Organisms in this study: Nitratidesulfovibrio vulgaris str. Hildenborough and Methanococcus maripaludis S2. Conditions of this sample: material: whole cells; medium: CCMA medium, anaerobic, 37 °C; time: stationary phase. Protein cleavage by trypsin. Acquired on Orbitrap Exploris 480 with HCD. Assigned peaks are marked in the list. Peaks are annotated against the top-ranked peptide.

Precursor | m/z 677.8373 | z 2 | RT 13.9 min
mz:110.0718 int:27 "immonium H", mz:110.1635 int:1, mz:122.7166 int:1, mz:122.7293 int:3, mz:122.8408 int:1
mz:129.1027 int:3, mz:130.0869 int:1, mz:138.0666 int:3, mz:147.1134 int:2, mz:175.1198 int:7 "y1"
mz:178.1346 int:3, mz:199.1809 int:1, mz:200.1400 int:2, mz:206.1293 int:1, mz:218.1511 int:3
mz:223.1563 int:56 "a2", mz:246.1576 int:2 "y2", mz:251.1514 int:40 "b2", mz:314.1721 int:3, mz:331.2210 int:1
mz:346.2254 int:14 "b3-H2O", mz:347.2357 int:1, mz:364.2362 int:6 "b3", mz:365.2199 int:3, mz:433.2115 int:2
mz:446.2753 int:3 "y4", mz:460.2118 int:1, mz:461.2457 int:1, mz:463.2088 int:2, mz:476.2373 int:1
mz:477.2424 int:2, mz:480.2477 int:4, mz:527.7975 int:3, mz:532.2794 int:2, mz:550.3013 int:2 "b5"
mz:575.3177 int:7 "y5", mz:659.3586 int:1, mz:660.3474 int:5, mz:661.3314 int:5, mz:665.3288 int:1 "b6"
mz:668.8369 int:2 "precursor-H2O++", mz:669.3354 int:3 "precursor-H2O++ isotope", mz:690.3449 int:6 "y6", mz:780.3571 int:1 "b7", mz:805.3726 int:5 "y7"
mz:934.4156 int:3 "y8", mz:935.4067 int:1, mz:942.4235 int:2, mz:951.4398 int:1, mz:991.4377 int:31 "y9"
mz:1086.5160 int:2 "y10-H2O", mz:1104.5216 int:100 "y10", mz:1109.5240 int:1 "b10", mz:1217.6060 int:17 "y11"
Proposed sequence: HILGEDDETVAR
How sure: 0.99
Mods: none
Precursor error: +5.6 ppm
Share of listed intensity explained: 83%
Bonds covered: 10 of 11
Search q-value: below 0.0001
Protein match: Triosephosphate isomerase (tpiA, Q72BF9)
Protein's organism: Nitratidesulfovibrio vulgaris
Observed mass: 1353.660 Da